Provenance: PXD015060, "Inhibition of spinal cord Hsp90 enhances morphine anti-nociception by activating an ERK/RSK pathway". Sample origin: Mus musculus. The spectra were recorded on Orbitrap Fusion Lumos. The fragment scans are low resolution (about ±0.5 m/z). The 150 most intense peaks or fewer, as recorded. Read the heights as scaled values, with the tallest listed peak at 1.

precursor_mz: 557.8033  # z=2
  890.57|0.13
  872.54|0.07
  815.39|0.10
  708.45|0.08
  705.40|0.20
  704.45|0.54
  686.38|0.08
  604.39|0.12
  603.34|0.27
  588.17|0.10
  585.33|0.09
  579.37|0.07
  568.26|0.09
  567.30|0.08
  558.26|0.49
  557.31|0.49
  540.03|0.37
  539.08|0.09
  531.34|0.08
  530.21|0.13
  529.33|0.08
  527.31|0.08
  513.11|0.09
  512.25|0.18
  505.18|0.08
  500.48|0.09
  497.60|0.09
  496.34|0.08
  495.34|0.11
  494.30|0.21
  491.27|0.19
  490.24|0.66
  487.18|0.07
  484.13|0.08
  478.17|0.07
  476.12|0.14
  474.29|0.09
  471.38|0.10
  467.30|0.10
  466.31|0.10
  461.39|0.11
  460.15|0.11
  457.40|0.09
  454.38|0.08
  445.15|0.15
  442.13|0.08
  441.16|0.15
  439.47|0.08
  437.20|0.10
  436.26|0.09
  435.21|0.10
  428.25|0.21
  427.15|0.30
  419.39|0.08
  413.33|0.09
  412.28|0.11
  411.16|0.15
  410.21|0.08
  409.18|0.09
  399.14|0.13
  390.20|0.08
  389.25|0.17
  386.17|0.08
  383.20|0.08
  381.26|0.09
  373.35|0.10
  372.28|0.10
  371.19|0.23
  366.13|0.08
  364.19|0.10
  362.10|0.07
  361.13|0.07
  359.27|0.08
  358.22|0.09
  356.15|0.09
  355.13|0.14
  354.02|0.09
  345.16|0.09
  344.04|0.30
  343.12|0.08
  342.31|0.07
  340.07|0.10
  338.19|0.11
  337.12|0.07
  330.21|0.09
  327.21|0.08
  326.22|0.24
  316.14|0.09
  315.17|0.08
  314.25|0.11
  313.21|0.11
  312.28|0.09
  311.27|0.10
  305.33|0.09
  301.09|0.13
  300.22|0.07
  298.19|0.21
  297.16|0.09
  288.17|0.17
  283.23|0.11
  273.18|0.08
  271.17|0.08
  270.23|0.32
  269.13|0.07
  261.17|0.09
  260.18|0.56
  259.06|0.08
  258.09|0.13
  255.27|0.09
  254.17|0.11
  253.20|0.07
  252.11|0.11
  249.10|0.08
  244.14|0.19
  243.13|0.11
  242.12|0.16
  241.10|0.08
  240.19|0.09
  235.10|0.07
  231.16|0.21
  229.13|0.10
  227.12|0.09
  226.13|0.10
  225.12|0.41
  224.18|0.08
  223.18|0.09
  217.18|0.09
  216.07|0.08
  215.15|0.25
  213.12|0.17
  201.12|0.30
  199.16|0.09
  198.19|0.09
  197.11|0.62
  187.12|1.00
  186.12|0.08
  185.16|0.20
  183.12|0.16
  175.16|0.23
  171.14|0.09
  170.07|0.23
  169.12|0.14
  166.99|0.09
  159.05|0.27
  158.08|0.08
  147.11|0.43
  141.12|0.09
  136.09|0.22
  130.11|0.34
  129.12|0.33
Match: [Ammonia-loss]-QLGETLTELK
Probability: 0.99
Modifications: ammonia loss on the N-terminus; Calculated monoisotopic mass: 1113.5918 Da; Mass error: +0.3 ppm; Cleavages seen: 7 of 9; Neutral mass: 1113.592 Da; Order not shown by the fragments: Q1-L2, G3-E4
Matched peaks: 147.11 y1 | 260.18 y2 | 389.25 y3 | 490.24 y4 | 603.34 y5 | 704.45 y6 | 890.57 y8 | 225.12 b2 | 411.16 b4 | 512.25 b5 | 129.12 y1-H2O | 130.11 y1-NH3 | 872.54 y8-H2O | 197.11 a2 | 254.17 a3 | 383.20 a4 | 491.27 y4 isotope | 604.39 y5 isotope | 705.40 y6 isotope